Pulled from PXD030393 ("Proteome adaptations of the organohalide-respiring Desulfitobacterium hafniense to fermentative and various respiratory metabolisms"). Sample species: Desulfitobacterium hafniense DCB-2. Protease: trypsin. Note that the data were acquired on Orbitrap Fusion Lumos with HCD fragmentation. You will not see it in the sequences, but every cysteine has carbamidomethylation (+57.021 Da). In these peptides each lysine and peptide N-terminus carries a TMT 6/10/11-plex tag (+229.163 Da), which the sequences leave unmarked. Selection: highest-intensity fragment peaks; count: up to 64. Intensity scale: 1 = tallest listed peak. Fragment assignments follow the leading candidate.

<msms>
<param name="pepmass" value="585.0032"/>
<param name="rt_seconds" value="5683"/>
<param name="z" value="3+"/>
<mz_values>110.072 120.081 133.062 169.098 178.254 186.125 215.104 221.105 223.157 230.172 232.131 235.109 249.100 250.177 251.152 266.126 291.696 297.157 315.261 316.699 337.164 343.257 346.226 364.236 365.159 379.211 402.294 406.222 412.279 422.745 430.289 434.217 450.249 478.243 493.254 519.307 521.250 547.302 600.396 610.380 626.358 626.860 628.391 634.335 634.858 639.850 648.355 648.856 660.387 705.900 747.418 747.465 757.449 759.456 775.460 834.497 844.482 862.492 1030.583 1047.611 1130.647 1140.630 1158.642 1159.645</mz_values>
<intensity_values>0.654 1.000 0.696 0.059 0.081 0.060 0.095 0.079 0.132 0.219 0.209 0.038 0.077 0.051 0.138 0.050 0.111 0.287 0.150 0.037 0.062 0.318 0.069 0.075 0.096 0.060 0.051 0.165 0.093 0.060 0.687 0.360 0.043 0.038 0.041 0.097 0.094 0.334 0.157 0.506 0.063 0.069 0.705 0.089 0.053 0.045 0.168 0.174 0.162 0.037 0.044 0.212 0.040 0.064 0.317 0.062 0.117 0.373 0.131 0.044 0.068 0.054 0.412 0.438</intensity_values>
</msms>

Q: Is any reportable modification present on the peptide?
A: No reportable modification.

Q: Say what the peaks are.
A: immonium H = 110.072; immonium F = 120.081; y1 = 133.062; int. PA = 169.098; y2-NH3 = 215.104; int. HI-CO = 223.157; intact tag = 230.172; y2 = 232.131; int. FS = 235.109; int. HI = 251.152; int. QH = 266.126; int. PAQ = 297.157; a1 = 315.261; int. AQH = 337.164; b1 = 343.257; int. HII = 364.236; int. QHI = 379.211; a2 = 402.294; b2-H2O = 412.279; b2 = 430.289; int. PAQH = 434.217; int. AQHI = 450.249; int. PAQHI = 547.302; a4 = 600.396; b4-H2O = 610.380; b4 = 628.391; b10 2+ = 648.355; b10 2+ M+1 = 648.856; int. PAQHII = 660.387; a5 = 747.465; b5-H2O = 757.449; b5 = 775.460; a6 = 834.497; b6-H2O = 844.482; b6 = 862.492; b8 = 1030.583; a9 = 1130.647; b9-H2O = 1140.630; b9 = 1158.642; b9 M+1 = 1159.645

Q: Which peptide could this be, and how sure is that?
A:
  ISPTFSPAQHIIVN	high, 99%

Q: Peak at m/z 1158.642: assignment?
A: Peak m/z 1158.642 -> b9: the first 9 residues (ISPTFSPAQ), charge 1+.